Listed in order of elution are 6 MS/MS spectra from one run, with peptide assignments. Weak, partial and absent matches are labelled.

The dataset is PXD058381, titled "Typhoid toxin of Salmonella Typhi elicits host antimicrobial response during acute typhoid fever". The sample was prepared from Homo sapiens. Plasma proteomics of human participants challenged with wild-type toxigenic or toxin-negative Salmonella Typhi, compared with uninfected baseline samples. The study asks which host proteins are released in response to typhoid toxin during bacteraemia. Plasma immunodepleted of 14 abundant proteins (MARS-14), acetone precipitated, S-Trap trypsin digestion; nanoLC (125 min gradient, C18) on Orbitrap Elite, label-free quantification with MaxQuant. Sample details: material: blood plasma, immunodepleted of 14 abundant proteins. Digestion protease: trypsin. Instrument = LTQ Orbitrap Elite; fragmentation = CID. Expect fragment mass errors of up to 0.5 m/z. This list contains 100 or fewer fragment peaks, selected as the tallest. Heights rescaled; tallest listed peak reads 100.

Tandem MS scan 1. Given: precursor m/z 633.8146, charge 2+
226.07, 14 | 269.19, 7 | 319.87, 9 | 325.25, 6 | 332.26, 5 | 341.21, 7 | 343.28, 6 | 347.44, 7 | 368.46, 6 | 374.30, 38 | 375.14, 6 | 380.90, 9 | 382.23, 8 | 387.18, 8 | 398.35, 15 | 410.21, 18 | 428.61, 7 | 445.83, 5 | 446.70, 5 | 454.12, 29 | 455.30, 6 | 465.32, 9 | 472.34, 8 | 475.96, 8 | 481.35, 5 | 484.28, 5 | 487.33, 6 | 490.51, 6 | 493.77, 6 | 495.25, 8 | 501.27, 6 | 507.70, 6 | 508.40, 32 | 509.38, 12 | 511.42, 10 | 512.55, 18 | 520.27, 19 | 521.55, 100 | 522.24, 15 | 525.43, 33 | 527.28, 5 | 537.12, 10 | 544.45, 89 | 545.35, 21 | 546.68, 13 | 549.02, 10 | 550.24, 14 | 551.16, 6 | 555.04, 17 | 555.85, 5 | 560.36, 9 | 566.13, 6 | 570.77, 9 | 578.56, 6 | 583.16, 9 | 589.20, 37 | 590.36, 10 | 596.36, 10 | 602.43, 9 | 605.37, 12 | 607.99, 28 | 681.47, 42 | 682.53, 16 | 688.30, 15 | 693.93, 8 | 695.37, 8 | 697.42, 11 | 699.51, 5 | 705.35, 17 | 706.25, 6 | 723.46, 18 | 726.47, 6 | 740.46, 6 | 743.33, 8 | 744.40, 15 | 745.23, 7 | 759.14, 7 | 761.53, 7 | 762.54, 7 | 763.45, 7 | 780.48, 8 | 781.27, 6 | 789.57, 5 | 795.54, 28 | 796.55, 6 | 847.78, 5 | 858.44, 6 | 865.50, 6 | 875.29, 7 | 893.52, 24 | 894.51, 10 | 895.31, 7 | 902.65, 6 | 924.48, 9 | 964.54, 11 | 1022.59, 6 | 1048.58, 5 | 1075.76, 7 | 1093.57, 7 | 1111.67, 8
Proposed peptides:
  (+27.99)-LSNENHGIAQR, likely, 65%
  LS(+27.99)NENHGIAQR, long shot, 15%
Too few site-determining ions to place the modification firmly.
Assigned peaks under the best match: 325.25 [b_3-18], 343.28 [b_3], 374.30 [y_3], 375.14 [y_3 M+1], 398.35 [y_7(2+)], 472.34 [b_4], 487.33 [y_4], 544.45 [y_5], 545.35 [y_5 M+1], 681.47 [y_6], 682.53 [y_6 M+1], 695.37 [a_6], 705.35 [b_6-18], 706.25 [b_6-18 M+1], 723.46 [b_6], 780.48 [b_7], 795.54 [y_7], 796.55 [y_7 M+1], 865.50 [a_8], 893.52 [b_8], 894.51 [b_8 M+1], 924.48 [y_8], 964.54 [b_9]

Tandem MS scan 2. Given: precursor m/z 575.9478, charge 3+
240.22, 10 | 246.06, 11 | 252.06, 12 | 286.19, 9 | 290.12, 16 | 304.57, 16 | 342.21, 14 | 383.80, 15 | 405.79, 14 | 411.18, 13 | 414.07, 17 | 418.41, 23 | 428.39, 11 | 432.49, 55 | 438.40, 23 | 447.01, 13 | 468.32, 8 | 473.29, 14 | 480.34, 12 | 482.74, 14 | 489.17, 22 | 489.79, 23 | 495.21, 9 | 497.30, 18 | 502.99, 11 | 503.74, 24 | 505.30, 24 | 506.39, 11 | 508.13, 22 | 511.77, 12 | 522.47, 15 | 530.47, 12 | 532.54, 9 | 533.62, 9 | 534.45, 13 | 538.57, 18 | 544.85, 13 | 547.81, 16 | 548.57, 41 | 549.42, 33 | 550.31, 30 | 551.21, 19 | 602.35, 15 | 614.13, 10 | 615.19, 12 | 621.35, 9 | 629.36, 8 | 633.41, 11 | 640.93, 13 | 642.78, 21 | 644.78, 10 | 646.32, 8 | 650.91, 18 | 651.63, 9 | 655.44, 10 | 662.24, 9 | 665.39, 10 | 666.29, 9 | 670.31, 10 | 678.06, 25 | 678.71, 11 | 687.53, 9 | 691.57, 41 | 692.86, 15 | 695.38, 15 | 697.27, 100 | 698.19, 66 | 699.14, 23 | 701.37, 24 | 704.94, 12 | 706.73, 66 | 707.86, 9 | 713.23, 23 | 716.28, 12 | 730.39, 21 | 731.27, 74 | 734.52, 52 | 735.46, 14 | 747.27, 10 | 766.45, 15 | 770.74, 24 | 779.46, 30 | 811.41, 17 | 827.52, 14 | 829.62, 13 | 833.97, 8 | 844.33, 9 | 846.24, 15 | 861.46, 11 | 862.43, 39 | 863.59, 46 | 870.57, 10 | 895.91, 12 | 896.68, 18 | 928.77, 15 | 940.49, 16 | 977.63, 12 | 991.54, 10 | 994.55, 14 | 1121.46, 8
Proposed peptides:
  EELAQ(+0.98)YQKWDKMR, long shot, 25%
  EELAQYQ(+0.98)KWDKMR, long shot, 10%
Too few site-determining ions to place the modification firmly.
Assigned peaks under the best match: 432.49 [y_6(2+) or b_7(2+)], 678.06 [y_10(2+)], 734.52 [y_11(2+)], 863.59 [y_6], 991.54 [b_8 or y_7]

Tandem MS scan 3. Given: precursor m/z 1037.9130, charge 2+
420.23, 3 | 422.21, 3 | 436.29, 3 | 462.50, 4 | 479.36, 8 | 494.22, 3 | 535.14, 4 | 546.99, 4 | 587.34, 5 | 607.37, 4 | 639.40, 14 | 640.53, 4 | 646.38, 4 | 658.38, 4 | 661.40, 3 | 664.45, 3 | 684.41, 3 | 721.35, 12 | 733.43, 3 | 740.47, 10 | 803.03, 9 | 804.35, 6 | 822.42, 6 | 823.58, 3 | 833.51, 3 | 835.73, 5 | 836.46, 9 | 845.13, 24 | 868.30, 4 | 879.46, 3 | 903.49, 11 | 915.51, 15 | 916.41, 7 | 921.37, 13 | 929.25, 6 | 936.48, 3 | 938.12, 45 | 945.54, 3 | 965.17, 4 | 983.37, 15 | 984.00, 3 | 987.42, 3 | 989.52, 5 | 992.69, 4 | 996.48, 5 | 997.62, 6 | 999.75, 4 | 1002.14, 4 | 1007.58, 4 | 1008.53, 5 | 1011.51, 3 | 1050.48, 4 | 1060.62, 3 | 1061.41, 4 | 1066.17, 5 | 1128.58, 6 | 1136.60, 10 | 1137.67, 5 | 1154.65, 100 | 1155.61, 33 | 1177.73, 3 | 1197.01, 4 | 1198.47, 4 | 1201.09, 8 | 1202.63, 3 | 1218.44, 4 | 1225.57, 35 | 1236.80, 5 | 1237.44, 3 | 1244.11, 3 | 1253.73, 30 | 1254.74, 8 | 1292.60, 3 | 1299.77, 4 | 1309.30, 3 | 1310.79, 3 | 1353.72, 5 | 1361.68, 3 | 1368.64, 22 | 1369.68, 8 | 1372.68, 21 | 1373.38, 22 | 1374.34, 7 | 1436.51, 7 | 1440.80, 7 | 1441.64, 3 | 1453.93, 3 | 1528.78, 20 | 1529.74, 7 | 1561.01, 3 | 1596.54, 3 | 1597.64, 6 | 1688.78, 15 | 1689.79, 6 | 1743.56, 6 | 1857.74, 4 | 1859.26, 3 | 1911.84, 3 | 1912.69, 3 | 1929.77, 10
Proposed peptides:
  SLGEC(+57.02)C(+57.02)DVEDST(-18.01)TC(+57.02)FNAK, long shot, 35%
  SLGEC(+57.02)C(+57.02)DVED(-18.01)STTC(+57.02)FNAK, long shot, 30%
  SLGEC(+57.02)C(+57.02)DVEDSTT(-18.01)C(+57.02)FNAK, long shot, 15%
  SLGEC(+57.02)C(+57.02)DVEDS(-18.01)TTC(+57.02)FNAK, long shot, 15%
Too few site-determining ions to place the modification firmly.
Protein match: Vitamin D-binding protein (GC, P02774)
Assigned peaks under the best match: 479.36 [y_4], 639.40 [y_5], 640.53 [y_5 M+1], 740.47 [y_6], 804.35 [b_7-18], 822.42 [b_7], 845.13 [y_14(2+)], 903.49 [b_8-18], 921.37 [b_8], 938.12 [y_16(2+)], 1007.58 [y_9-18], 1008.53 [y_9-17], 1050.48 [b_9], 1136.60 [y_10-18], 1154.65 [y_10], 1155.61 [y_10 M+1], 1253.73 [y_11], 1254.74 [y_11 M+1], 1368.64 [y_12], 1369.68 [y_12 M+1], 1436.51 [b_13], 1528.78 [y_13], 1529.74 [y_13 M+1], 1596.54 [b_14], 1688.78 [y_14], 1689.79 [y_14 M+1], 1911.84 [b_17-17], 1912.69 [b_17-17 M+1]

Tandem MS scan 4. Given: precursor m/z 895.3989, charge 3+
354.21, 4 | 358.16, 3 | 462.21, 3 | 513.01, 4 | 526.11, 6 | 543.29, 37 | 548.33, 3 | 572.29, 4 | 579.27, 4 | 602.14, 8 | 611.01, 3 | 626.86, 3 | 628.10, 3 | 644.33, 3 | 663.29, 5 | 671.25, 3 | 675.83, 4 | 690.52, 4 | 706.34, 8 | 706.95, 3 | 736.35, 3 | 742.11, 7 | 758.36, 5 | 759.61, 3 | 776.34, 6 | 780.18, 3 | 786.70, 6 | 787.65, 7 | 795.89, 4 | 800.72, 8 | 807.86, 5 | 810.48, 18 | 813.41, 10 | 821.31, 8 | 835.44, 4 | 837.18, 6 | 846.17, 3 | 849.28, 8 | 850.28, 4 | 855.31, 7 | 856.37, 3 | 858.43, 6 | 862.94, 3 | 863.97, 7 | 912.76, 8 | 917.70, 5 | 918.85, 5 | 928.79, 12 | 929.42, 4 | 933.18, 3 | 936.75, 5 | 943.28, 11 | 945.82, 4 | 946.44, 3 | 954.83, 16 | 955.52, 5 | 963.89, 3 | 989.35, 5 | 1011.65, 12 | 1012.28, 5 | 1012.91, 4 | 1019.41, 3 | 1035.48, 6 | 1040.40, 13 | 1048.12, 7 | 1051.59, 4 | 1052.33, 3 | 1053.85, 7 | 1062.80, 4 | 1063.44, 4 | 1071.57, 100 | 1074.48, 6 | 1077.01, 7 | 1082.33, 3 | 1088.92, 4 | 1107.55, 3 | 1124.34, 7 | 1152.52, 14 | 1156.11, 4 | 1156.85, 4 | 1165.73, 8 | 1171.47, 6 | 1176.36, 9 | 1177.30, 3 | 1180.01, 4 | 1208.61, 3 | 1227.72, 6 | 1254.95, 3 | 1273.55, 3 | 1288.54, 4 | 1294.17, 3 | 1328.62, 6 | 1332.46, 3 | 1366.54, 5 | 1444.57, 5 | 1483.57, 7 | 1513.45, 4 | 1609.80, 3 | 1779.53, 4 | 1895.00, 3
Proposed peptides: no reliable match

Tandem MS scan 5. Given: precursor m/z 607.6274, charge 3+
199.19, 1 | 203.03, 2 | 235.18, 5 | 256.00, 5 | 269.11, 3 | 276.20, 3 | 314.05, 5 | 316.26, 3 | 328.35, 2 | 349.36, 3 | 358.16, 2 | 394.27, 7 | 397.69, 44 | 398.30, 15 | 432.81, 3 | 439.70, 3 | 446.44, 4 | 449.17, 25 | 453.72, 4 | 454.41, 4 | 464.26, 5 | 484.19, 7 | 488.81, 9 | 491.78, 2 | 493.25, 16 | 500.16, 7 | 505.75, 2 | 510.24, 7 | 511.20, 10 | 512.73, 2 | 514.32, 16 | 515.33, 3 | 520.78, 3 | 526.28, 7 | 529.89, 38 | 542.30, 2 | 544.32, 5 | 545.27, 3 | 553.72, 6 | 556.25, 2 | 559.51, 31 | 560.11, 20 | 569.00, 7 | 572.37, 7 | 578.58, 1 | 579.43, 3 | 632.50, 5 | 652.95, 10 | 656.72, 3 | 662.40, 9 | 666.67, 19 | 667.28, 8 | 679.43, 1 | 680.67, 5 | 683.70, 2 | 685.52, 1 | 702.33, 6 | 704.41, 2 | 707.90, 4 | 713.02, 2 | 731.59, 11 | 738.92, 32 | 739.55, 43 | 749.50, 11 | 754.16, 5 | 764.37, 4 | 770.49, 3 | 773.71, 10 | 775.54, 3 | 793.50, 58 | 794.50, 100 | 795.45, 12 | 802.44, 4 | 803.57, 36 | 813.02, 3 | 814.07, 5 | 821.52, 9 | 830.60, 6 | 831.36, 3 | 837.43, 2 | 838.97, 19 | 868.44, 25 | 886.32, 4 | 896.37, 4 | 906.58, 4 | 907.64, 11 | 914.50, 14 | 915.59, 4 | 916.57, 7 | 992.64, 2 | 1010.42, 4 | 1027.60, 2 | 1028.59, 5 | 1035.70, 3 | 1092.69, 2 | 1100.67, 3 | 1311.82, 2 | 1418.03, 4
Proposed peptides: no confident match

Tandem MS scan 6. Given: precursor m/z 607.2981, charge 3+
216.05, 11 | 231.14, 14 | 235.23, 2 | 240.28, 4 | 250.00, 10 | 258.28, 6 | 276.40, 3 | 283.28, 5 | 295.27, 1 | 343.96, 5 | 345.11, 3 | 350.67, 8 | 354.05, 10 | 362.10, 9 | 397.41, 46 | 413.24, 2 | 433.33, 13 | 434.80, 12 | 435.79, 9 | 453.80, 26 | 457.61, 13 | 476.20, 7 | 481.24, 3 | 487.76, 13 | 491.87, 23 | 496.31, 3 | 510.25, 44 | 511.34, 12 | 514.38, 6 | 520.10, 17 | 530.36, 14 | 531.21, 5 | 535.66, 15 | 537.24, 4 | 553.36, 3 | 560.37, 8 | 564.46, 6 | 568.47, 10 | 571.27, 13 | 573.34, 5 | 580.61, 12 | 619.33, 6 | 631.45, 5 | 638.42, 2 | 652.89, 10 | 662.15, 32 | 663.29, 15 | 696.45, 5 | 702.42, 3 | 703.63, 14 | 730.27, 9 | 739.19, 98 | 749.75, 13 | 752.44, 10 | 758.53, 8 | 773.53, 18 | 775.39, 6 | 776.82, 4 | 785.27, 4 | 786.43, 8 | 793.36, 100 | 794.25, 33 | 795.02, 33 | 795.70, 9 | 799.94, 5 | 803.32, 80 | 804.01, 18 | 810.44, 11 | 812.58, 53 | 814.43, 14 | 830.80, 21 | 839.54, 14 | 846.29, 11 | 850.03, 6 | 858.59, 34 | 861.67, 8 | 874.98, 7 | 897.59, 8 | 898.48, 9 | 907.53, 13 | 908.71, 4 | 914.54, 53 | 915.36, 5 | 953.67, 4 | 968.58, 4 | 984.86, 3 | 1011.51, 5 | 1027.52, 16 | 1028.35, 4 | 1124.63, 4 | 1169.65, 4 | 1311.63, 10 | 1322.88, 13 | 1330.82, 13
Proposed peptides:
  SGAQAT(-18.01)WTELPWPHEK, likely, 75%
  SGAQATWT(-18.01)ELPWPHEK, long shot, 15%
Too few site-determining ions to place the modification firmly.
Protein match: Hemopexin (HPX, P02790)
Assigned peaks under the best match: 216.05 [b_3], 258.28 [y_2-18], 397.41 [y_6(2+)], 413.24 [y_3], 453.80 [y_7(2+)], 457.61 [b_9(2+)], 481.24 [b_6-17], 510.25 [y_4], 511.34 [y_4 M+1], 514.38 [b_10(2+)], 535.66 [y_13(3+)], 652.89 [y_10-18(2+)], 662.15 [y_10(2+)], 696.45 [y_5], 703.63 [y_11(2+)], 739.19 [y_12(2+)], 775.39 [y_6-18], 785.27 [b_8], 793.36 [y_6], 794.25 [y_6 M+1], 803.32 [y_13(2+)], 914.54 [b_9], 915.36 [b_9 M+1], 1027.52 [b_10], 1028.35 [b_10 M+1], 1124.63 [b_11]